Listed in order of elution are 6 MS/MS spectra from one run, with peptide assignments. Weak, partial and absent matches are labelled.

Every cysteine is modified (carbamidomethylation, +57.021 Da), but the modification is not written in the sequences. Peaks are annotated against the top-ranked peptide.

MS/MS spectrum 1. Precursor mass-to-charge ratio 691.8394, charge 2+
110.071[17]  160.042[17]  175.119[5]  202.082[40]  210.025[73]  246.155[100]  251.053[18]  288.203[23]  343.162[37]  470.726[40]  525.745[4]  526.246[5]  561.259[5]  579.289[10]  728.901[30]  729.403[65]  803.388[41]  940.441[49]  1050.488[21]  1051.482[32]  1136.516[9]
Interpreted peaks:
175.12: y(1) +R
246.16: y(2) +A
561.26: y(5) +AED
803.39: y(7) +LE
940.44: y(8) +H
470.73: y(8) 2+
343.16: b(3) +LND
579.29: b(5) +VH
1136.52: b(10)
110.07: immonium H
Call: LNDVHLEAEDAR as its M+1 isotope, probable
Explained intensity: 49% | Protein match: non-specific serine/threonine protein kinase (PP_2912, Q88IT7) | Residues whose order the peaks leave open: L1-D3, L6-E7, A8-D10

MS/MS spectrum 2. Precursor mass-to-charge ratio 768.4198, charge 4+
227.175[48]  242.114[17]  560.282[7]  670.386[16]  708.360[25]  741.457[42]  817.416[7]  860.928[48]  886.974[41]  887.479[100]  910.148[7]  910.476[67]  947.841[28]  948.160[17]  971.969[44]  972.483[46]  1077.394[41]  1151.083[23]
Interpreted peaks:
560.28: y(5)
708.36: y(13) 2+
817.42: y(15) 2+ +FA
860.93: y(16) 2+ +S
910.48: y(17) 2+ +V
1151.08: y(22) 2+
910.15: y(26) 3+
947.84: y(27) 3+ +L
227.18: b(2) +LL
Call: LLLGLEKPAQGQVSFAGQDVSQLKGEQAR as its M+3 isotope, probable
Explained intensity: 41% | Protein match: Nickel import ATP-binding protein NikE (nikE, Q88HL0) | Residues whose order the peaks leave open: G4-K7, P8-Q12, F15-A16, G17-K24, G25-R29

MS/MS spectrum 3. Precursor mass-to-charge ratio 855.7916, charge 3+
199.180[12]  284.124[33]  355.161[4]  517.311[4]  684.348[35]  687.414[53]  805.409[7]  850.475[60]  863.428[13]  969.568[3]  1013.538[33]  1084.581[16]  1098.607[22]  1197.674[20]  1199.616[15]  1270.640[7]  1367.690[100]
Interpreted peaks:
517.31: y(4)
687.41: y(6) +GI
850.48: y(7) +Y
1013.54: y(8) +Y
1084.58: y(9) +A
1199.62: y(10) +D
1270.64: y(11) +A
1367.69: y(12) +P
684.35: y(12) 2+
969.57: b(9)
1098.61: b(10) +E
1197.67: b(11) +V
284.12: int(PAD)
355.16: int(PADA)
Call: VEKDLLGTLEVPADAYYGIQTLR as its M+1 isotope, probable
Explained intensity: 93% | Protein match: Aspartate ammonia-lyase (aspA, Q88C45) | Residues whose order the peaks leave open: V1-L9, G18-I19, Q20-R23

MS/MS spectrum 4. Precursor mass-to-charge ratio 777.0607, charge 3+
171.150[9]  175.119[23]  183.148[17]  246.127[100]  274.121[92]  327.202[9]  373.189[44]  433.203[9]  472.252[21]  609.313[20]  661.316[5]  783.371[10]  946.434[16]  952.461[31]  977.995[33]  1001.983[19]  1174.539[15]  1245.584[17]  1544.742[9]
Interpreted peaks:
175.12: y(1) +R
472.25: y(4) +PEA
609.31: y(5) +H
783.37: y(7) +SS
946.43: y(8) +Y
1174.54: y(10) +DL
1245.58: y(11) +A
1544.74: y(14) +ADL
978.00: y(18) 2+
274.12: b(2) +CL
373.19: b(3) +V
246.13: a(2)
Call: CLVPLTVADLADLYSSHPEAR as its M+2 isotope, secure
Explained intensity: 80% | Protein match: Xanthine dehydrogenase subunit XdhA (xdhA, Q88F21) | Residues whose order the peaks leave open: C1-L2, P4-V7, A8-L10, D12-L13, P18-A20

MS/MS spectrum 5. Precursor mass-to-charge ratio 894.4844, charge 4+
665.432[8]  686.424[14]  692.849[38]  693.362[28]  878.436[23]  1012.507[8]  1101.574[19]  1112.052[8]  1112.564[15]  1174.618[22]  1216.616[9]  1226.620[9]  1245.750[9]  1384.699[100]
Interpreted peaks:
686.42: y(6)
1101.57: y(10)
1216.62: y(11) +D
1384.70: y(13) +PA
692.85: y(13) 2+
665.43: b(7)
1245.75: b(13)
Call: IKAGVPVPLVEAAIVDGEGNFLPADGETQGELVLR as its M+1 isotope, uncertain; else IKAGVPVPLVEAAIIDGDGNFLPADGETQGELVLR as its M+1 isotope, outside chance
Another sequence also explains some of the peaks.

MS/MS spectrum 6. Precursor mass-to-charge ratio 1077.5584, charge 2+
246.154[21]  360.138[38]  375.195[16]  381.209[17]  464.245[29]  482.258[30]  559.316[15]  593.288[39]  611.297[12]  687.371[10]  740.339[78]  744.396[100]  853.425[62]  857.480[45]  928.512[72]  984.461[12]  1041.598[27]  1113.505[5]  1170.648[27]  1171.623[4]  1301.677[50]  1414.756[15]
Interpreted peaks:
246.15: y(2) +AR
375.20: y(3) +E
559.32: y(5) +AL
687.37: y(6) +Q
744.40: y(7) +G
857.48: y(8) +L
928.51: y(9) +A
1041.60: y(10) +I
1170.65: y(11) +E
1301.68: y(12) +M
1414.76: y(13) +I
381.21: b(4)
482.26: b(5) +T
611.30: b(6) +E
740.34: b(7) +E
853.43: b(8) +I
984.46: b(9) +M
1113.51: b(10) +E
464.25: b(5)-H2O
593.29: b(6)-H2O
360.14: int(TEE)
Call: IN[Ammonia-loss]GITEEIMEIALGQALEAR, favoured

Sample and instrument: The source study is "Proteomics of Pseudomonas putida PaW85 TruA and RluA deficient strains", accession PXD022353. Sample from Pseudomonas putida KT2440. Recorded for this sample: strain: PaW85 (KT2440 isogenic); material: whole cells; genotype: wild type; medium: M9 glucose + casamino acids; time: mid-log phase. Enzymatic digestion was performed using trypsin. Instrument: LTQ Orbitrap XL.